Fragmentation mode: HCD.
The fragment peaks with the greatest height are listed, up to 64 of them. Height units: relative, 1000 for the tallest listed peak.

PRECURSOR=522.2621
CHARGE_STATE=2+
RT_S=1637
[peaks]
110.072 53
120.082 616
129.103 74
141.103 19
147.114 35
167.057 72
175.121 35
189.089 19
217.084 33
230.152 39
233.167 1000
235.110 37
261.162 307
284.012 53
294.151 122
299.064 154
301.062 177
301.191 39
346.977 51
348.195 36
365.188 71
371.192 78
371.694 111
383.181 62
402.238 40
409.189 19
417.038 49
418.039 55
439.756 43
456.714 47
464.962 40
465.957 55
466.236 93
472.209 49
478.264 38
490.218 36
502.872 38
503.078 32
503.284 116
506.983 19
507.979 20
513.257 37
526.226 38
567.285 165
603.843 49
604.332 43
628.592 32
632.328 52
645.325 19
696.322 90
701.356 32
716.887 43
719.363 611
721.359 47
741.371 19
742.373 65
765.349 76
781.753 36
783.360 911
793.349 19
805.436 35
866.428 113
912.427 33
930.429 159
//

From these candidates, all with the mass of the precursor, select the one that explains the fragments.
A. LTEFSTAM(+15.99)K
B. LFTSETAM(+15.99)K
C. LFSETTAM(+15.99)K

C - LFSETTAM(+15.99)K.

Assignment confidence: near certain
Annotation: {"y1": 147.114, "y2": 294.151, "y3": 365.188, "y4": 466.236, "y5": 567.285, "y6": 696.322, "y7": 783.360, "y8": 930.429, "b2": 261.162, "b3": 348.195, "y1-H2O": 129.103, "y2-CH4SO": 230.152, "y3-CH4SO": 301.191, "y4-CH4SO": 402.238, "y5-CH4SO": 503.284, "y6-CH4SO": 632.328, "y7-CH4SO": 719.363, "y7-H2O": 765.349, "y7-H2O++": 383.181, "y8-CH4SO": 866.428, "y8-H2O": 912.427, "y8-H2O++": 456.714, "a2": 233.167, "prec-H2O++": 513.257, "internal SE-CO": 189.089, "internal SE": 217.084, "internal FS": 235.110, "F immonium": 120.082}